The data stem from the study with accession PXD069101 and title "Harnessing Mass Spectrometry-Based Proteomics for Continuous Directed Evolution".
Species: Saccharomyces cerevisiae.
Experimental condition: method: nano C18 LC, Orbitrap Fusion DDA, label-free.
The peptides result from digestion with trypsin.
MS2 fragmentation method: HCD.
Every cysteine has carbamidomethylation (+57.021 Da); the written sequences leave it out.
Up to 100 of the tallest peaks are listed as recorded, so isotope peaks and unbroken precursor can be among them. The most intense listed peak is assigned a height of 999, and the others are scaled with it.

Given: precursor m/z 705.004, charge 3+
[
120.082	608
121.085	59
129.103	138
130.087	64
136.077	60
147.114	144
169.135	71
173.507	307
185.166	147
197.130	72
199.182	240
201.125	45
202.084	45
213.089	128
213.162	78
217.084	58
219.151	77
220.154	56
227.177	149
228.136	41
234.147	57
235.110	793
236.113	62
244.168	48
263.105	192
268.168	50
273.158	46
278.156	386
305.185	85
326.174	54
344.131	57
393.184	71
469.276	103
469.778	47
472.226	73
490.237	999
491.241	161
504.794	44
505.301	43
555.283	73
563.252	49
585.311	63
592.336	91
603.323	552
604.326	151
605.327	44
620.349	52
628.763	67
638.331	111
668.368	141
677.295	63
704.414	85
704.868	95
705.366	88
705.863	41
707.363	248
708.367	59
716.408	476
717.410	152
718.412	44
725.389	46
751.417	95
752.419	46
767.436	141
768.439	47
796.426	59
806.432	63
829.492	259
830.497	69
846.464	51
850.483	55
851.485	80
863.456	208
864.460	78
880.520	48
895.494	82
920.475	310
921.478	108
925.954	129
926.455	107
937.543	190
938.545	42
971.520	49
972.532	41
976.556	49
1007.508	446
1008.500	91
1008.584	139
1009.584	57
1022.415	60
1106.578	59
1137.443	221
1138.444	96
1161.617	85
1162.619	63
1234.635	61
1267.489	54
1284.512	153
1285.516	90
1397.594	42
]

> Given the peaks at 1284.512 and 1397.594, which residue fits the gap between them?
The gap amounts to 113.082; the matching residue is leucine or isoleucine (L/I) at residue mass 113.084.

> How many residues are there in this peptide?
Number of residues: 18.

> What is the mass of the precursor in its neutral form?
M = (m/z − 1.00728) × 3 = 2111.990 Da.

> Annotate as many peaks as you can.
{"147.114": "y1 +K", "278.156": "y2 +M", "393.184": "y3 +D", "490.237": "y4 +P", "603.323": "y5 +L", "716.408": "y6 +I", "829.492": "y7 +L", "976.556": "y8 +F", "925.954": "y16++", "263.105": "b2 +DF", "1137.443": "b10", "1284.512": "b11 +F", "1397.594": "b12 +L", "129.103": "y1-H2O", "130.087": "y1-NH3", "472.226": "y4-H2O", "585.311": "y5-H2O", "1267.489": "b11-NH3", "235.110": "a2", "199.182": "int(LI-CO)", "213.089": "int(PD)", "217.084": "int(SE)", "227.177": "int(LI)", "326.174": "int(LPD)", "344.131": "int(PDM)", "120.082": "Imm-F", "121.085": "Imm-F 13C", "236.113": "a2 13C", "491.241": "y4 13C", "604.326": "y5 13C", "605.327": "y5 13C2", "717.410": "y6 13C", "718.412": "y6 13C2", "830.497": "y7 13C", "926.455": "y16++ 13C", "1138.444": "b10 13C", "1285.516": "b11 13C"}

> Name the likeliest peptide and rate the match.
DFSEENKDDGFLILPDMK
Conf.: 0.99
Lower-ranked matches: none

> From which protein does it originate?
m7GpppX diphosphatase (DCS1, Q06151), residues 179 to 196.

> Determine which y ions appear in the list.
y1, y2, y3, y4, y5, y6, y7, y8 and y16.